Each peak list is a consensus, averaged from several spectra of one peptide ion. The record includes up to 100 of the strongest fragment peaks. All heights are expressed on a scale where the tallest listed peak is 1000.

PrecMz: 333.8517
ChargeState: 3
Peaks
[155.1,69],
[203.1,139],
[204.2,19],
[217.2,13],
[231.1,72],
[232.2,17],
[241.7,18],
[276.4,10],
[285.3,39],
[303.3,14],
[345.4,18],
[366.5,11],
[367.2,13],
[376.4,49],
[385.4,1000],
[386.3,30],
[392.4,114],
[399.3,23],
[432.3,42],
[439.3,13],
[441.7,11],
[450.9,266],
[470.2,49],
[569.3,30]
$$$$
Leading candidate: VMVTSHLGR
Assignment confidence: 0.99
Chemical formula: C42H74N14O12S
Calculated mass: 998.5331 Da
Share of listed intensity explained: 74%
Bonds covered: 3 of 8
Protein match: Phosphoglycerate kinase (pgk, P0A799)
Protein positions: 54-62
Species: Escherichia coli
Residues the ladder does not order: V3-T4, S5-R9
Fragment assignments:
y7++ 385.4
y8++ 450.9
a2 203.1
b2 231.1
y5++ 285.3
y5 569.3

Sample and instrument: Sample from Escherichia coli. The fragments were produced by CID. Fragment masses are of low resolution, good to about 0.5 m/z.